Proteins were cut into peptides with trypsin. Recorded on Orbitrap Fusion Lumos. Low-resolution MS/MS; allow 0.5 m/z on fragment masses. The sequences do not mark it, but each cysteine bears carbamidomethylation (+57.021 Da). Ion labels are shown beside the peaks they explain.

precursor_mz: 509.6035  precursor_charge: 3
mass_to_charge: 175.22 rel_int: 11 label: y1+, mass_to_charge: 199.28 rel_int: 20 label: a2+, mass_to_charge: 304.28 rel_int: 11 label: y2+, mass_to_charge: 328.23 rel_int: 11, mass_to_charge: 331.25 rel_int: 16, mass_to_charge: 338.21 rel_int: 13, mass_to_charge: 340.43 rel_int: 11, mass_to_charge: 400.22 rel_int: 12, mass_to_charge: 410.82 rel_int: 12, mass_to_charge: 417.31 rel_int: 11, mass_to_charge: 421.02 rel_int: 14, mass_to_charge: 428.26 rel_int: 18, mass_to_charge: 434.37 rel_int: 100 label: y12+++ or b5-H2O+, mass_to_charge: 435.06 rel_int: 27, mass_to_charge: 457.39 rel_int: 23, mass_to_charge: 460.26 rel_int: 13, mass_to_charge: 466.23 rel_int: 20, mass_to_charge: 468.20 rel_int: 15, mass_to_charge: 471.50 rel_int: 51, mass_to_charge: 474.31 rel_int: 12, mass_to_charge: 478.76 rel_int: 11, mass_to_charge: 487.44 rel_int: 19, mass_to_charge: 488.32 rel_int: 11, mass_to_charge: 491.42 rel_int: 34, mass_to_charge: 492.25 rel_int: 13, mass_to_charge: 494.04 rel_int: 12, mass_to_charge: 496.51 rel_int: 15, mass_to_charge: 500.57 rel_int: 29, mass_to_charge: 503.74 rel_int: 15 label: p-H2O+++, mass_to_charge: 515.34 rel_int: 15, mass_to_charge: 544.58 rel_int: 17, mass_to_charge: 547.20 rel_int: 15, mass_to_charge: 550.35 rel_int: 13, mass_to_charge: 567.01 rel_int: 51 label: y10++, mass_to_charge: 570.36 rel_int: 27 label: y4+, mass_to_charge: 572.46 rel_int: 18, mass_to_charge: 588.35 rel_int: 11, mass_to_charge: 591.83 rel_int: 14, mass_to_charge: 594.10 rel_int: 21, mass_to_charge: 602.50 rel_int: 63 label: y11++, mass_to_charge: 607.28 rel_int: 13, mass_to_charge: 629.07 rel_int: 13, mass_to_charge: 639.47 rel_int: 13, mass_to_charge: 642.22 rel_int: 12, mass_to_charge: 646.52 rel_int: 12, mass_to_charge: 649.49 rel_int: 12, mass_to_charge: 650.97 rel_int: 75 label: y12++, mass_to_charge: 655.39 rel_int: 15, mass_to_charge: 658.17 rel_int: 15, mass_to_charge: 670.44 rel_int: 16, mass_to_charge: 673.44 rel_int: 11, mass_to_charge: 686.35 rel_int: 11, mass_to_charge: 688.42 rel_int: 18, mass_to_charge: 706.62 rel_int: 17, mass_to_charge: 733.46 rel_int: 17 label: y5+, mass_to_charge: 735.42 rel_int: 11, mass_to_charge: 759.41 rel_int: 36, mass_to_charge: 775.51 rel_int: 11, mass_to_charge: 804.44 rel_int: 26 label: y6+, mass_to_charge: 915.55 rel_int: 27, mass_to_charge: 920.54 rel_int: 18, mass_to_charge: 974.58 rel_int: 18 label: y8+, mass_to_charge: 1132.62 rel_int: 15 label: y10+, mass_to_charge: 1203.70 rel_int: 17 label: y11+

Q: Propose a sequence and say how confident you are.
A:
  LIPAGTGLAYHEER | 0.99